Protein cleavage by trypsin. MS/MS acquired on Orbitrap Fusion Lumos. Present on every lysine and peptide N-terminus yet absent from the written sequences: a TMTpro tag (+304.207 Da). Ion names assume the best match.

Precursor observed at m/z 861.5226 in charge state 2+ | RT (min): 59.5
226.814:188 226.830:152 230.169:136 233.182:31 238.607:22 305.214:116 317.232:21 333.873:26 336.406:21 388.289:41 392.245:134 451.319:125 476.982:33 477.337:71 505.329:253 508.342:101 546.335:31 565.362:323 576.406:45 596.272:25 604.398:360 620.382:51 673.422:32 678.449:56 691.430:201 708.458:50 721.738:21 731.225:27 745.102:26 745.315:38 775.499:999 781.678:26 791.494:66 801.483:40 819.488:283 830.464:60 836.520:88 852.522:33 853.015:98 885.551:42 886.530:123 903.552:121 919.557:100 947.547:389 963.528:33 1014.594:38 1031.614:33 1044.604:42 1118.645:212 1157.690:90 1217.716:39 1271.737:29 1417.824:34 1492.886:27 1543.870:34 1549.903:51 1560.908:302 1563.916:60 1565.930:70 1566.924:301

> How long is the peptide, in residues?
11 residues in total.

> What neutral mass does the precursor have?
1721.031 Da, found by subtracting 1.00728 from the m/z and multiplying the difference by 2.

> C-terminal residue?
Lysine (K).

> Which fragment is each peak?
{"451.319": "y1", "508.342": "y2", "565.362": "y3", "678.449": "y4", "775.499": "y5", "903.552": "y6", "1031.614": "y7", "1118.645": "y8", "1217.716": "y9", "392.245": "b1", "505.329": "b2", "604.398": "b3", "691.430": "b4", "819.488": "b5", "947.547": "b6", "1044.604": "b7", "1157.690": "b8", "1271.737": "b10", "886.530": "y6-17", "1014.594": "y7-17", "673.422": "b4-18", "801.483": "b5-18", "477.337": "a2", "576.406": "a3", "791.494": "a5", "919.557": "a6", "852.522": "p-18^2", "853.015": "p-17^2", "305.214": "whole tag"}

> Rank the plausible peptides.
{"SLVSQQPLGGK": "very strong, 99%"}

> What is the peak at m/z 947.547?
Peak m/z 947.547 -> b6: the first 6 residues (SLVSQQ), charge 1+.

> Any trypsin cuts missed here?
No missed sites.

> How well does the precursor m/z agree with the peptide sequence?
Taking 861.5239 as the calculated m/z, the error equals -1.5 ppm.

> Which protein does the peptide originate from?
DNA-directed RNA polymerase subunit beta (rpoB, Q6MJ09), residues 1289 to 1299.